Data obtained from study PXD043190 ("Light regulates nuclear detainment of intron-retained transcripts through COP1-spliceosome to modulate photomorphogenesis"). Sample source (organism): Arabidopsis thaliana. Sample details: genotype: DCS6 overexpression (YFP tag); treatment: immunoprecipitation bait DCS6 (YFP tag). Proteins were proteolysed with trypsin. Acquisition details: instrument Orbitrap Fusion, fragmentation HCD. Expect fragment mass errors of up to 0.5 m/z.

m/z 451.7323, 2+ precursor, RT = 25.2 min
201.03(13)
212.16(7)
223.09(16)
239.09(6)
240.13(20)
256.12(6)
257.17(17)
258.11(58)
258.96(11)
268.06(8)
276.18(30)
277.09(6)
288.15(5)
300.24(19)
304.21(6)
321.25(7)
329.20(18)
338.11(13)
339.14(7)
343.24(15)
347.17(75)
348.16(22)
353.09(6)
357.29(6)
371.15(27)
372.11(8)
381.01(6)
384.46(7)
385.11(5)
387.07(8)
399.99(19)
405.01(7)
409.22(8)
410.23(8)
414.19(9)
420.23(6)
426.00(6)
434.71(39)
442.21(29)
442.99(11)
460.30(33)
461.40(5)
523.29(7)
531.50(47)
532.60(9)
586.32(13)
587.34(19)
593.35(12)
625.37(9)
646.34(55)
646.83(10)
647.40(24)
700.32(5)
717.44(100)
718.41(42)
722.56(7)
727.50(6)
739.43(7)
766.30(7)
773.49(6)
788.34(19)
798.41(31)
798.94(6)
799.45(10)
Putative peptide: NAADAIAEK (near certain)
Modifications: none | Formula: C37H63N11O15 | Monoisotopic mass: 901.4505 Da | Cleavages seen: 7 of 8 | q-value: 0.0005 | Precursor neutral mass: 901.450 Da
Ions assigned: b3-H2O (239.09); b3-NH3 (240.13); b3 (257.17); y2 (276.18); y3-H2O (329.20); y3 (347.17); y4 (460.30); y4 isotope (461.40); y5 (531.50); y5 isotope (532.60); y6 (646.34); y7-NH3 (700.32); y7 (717.44); y7 isotope (718.41); b8-NH3 (739.43); y8 (788.34)